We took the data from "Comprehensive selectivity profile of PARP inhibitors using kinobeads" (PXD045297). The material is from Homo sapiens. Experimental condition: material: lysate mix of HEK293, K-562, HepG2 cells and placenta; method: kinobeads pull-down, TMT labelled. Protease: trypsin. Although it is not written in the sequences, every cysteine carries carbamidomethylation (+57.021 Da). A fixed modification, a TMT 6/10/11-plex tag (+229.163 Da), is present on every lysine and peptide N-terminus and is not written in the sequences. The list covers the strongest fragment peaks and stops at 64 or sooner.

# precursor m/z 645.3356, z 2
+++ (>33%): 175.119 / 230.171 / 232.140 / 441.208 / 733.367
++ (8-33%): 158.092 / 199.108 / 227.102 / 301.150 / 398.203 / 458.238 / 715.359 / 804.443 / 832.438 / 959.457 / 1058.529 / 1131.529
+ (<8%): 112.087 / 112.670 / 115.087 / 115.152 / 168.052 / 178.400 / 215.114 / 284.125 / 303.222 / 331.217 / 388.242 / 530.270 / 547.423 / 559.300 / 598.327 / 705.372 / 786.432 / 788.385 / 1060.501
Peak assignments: [(175.119, "y1 +R"), (232.140, "y2 +G"), (458.238, "y4 +PE"), (788.385, "y8"), (959.457, "y10 +GN"), (331.217, "b1 +T"), (388.242, "b2 +G"), (559.300, "b4 +NG"), (733.367, "b6 +SS"), (832.438, "b7 +V"), (1058.529, "b9 +PE"), (158.092, "y1-NH3"), (215.114, "y2-NH3"), (441.208, "y4-NH3"), (715.359, "b6-H2O"), (303.222, "a1"), (705.372, "a6"), (804.443, "a7"), (199.108, "PE-CO internal"), (227.102, "PE internal"), (284.125, "PEG internal"), (112.087, "imm. R-NH3"), (230.171, "tag ion")]
Putative peptide: TGNGSSVPEGR
Est. probability: 99%
Modifications: only the fixed ones; Precursor mass error: -0.6 ppm; Cleavages seen: 8 of 10; Measured neutral mass: 1288.657 Da; Residues whose order the peaks leave open: P8-E9